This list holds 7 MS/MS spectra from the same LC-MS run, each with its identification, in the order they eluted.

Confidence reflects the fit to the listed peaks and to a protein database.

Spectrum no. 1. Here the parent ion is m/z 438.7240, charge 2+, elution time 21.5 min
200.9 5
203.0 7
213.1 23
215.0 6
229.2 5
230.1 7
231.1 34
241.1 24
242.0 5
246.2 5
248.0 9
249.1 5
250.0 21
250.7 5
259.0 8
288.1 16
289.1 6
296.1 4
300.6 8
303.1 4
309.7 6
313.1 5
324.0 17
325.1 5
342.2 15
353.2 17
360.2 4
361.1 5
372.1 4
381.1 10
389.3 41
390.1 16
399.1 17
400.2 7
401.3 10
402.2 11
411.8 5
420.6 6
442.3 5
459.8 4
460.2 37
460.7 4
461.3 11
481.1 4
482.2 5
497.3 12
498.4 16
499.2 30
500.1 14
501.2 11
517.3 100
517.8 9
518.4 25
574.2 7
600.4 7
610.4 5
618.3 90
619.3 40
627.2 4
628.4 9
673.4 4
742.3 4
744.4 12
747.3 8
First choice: EETGATIR
Est. probability: 99%
Could also be: none
Peak identities: 517.3 is y5 | 618.3 is y6 | 389.3 is y3 | 619.3 is y6 M+1 | 460.2 is y4 | 231.1 is a2 | 241.1 is b2-H2O | 399.1 is b4-H2O | 288.1 is y2 | 342.2 is b3-H2O | 747.3 is y7 | 259.0 is b2 | 600.4 is y6-H2O | 442.3 is y4-H2O | 360.2 is b3

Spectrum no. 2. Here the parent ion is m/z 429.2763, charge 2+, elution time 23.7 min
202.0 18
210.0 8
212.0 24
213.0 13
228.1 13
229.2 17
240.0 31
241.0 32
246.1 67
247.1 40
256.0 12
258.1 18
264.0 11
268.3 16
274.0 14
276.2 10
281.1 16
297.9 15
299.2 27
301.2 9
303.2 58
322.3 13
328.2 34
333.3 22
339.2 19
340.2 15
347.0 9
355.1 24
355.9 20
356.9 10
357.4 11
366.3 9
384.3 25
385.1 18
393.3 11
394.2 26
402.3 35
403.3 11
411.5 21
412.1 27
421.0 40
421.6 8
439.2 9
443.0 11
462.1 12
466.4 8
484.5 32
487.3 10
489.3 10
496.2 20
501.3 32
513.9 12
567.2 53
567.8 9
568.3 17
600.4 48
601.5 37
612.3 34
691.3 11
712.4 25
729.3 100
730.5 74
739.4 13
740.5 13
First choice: KEVVVGVK
Est. probability: 99%
Could also be: none
Peak identities: 729.3 is y7 | 246.1 is y2 | 303.2 is y3 | 600.4 is y6 | 402.3 is y4 | 612.3 is b6 | 501.3 is y5 | 241.0 is b2-NH3 | 339.2 is b3-H2O | 258.1 is b2 | 228.1 is y2-H2O | 403.3 is y4 M+1 | 439.2 is b4-NH3

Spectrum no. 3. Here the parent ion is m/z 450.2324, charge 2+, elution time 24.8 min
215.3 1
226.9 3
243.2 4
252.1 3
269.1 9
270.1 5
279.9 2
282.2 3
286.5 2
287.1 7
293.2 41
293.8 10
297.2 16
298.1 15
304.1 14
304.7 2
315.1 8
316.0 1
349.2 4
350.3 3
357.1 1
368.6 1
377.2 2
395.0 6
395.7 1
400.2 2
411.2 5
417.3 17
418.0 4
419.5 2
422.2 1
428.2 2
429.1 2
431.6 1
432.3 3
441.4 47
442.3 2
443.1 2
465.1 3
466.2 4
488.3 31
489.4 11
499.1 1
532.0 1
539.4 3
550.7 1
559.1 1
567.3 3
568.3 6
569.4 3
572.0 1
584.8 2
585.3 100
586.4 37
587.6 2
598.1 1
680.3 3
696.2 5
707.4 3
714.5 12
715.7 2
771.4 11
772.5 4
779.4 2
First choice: QGEPAIER
Est. probability: 99%
Could also be: none
Peak identities: 585.3 is y5 | 441.4 is precursor-H2O^2 | 293.2 is y5^2 | 586.4 is y5 M+1 | 488.3 is y4 | 417.3 is y3 | 297.2 is b3-H2O | 304.1 is y2 | 714.5 is y6 | 771.4 is y7 | 489.4 is y4 M+1 | 315.1 is b3 | 466.2 is b5-NH3 | 772.5 is y7 M+1 | 707.4 is b7-H2O | 567.3 is y5-H2O | 400.2 is y3-NH3 | 715.7 is y6 M+1

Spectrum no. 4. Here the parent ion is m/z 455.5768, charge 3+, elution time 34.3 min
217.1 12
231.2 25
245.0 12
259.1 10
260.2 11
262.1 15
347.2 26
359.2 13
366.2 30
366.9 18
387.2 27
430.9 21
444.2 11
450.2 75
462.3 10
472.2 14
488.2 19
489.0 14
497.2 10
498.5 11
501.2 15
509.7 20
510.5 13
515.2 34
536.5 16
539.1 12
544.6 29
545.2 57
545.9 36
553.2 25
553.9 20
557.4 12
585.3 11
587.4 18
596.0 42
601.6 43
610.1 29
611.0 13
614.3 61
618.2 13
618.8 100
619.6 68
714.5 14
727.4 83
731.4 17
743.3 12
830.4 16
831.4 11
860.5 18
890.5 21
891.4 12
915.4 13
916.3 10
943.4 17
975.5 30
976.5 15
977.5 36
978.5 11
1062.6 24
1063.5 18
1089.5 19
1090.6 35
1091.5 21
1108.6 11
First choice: KFNDEIRDSLK
Est. probability: 99%
Could also be: none
Peak identities: 618.8 is y10^2 | 545.2 is y9^2 | 366.2 is y6^2 | 975.5 is y8 | 610.1 is b10^2 or y10-H2O^2 | 347.2 is y3 | 553.2 is b9^2 | 430.9 is y7^2 | 509.7 is b8^2 | 1089.5 is y9 | 488.2 is y8^2 or b4-NH3 | 860.5 is y7 | 731.4 is y6 | 976.5 is y8 M+1 | 618.2 is y5 | 260.2 is y2 | 462.3 is y4 | 259.1 is b2-NH3

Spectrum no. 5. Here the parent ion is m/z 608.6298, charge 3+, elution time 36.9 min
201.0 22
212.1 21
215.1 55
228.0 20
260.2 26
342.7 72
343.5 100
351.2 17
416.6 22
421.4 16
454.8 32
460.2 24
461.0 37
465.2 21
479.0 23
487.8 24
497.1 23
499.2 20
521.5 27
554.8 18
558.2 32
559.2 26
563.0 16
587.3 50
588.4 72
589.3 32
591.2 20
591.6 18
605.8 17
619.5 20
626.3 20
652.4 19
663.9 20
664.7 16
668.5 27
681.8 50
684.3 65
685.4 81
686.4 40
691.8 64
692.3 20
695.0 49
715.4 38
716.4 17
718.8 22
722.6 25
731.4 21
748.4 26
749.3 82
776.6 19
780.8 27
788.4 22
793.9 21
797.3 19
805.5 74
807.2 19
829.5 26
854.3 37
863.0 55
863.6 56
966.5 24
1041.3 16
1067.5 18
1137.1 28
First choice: VDLNGEETHNPSAAELK
Est. probability: 99%
Could also be: none
Peak identities: 749.3 is y14^2 | 805.5 is y15^2 | 691.8 is y13^2 | 863.0 is y16^2 | 215.1 is b2 | 715.4 is y7 | 829.5 is y8 | 260.2 is y2 | 460.2 is y4 | 966.5 is y9 | 718.8 is b14^2 | 499.2 is b5 | 1067.5 is y10 | 716.4 is y7 M+1

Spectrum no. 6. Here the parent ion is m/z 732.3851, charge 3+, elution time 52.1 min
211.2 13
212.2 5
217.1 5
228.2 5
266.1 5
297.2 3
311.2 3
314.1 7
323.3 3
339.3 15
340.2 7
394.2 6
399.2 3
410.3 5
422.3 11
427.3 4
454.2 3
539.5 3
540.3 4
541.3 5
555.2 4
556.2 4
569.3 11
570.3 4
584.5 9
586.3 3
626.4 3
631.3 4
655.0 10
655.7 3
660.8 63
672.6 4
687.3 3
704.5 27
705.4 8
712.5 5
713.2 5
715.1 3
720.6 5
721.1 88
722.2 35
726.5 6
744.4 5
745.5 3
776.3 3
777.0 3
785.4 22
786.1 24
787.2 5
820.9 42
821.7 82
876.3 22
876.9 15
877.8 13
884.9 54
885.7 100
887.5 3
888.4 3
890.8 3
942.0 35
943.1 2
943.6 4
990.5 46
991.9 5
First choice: TDPLQAEPGTIRGDLAVQTGR
Est. probability: 90%
Could also be: none
Peak identities: 721.1 is y14^2 | 660.8 is y19^3 | 884.9 is y17^2 | 990.5 is y19^2 | 820.9 is y16^2 | 785.4 is y15^2 | 876.3 is y17-H2O^2 or y17-NH3^2 | 584.5 is y11-H2O^2 or y17-H2O^3 | 314.1 is b3 | 744.4 is y7 | 217.1 is b2 | 555.2 is b5 | 427.3 is b4 | 626.4 is b6 | 745.5 is y7 M+1

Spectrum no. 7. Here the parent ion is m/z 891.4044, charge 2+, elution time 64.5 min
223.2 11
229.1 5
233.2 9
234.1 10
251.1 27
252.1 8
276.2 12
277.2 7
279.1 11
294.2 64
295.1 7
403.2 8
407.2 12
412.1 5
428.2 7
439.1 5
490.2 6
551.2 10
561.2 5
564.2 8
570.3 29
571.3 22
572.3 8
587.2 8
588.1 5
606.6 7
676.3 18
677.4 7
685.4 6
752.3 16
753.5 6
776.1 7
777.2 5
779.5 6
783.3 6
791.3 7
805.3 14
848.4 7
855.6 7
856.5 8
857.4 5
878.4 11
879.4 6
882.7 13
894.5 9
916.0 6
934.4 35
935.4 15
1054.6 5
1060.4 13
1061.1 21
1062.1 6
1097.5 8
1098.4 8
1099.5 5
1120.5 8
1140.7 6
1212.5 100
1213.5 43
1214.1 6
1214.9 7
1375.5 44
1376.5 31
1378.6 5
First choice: [Acetyl]-AGYRADEEYDYLFK
Est. probability: 99%
Could also be: none
Peak identities: 1212.5 is b10 | 294.2 is y2 | 1375.5 is b11 | 1213.5 is b10 M+1 | 934.4 is b8 | 1376.5 is b11 M+1 | 570.3 is y4 | 676.3 is b6 | 935.4 is b8 M+1 | 805.3 is b7 | 882.7 is precursor-H2O^2 | 276.2 is y2-H2O | 407.2 is y3 | 1097.5 is b9 | 403.2 is b7^2 | 848.4 is y6 | 677.4 is b6 M+1 | 685.4 is y5 | 490.2 is b4 | 561.2 is b5

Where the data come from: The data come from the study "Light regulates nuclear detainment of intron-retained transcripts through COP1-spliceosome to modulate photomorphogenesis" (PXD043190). Biological source: Arabidopsis thaliana. Sample details: genotype: DCS5 overexpression (YFP tag); treatment: immunoprecipitation bait DCS5 (YFP tag). Proteins were proteolysed with trypsin. Note that the data were acquired on Orbitrap Fusion with HCD fragmentation. The fragment scans are low resolution (about ±0.5 m/z).